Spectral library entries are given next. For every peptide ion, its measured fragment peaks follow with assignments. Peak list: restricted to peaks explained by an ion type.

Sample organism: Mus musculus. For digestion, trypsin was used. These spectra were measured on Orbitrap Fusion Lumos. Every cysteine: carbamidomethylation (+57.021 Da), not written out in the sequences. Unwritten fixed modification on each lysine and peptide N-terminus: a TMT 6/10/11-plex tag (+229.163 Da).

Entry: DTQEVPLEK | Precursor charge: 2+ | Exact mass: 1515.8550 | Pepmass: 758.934
mz         intensity  Ion
230.170    547        intact tag
340.187    26         int PLE
345.197    245        b1
359.156    30         int TQE
376.275    323        y1
418.249    75         a2
446.244    147        b2
505.318    131        y2
546.307    80         a3
574.303    237        b3
618.401    53         y3
675.350    258        a4
697.445    37         y4-H2O
703.345    909        b4
715.454    999        y4
774.418    145        a5
784.402    25         b5-H2O
802.414    559        b5
814.523    155        y5
899.465    45         b6
943.566    78         y6
984.551    34         a7
1012.551   52         b7
1071.625   26         y7
1141.590   70         b8
1172.671   80         y8
Probability: 99%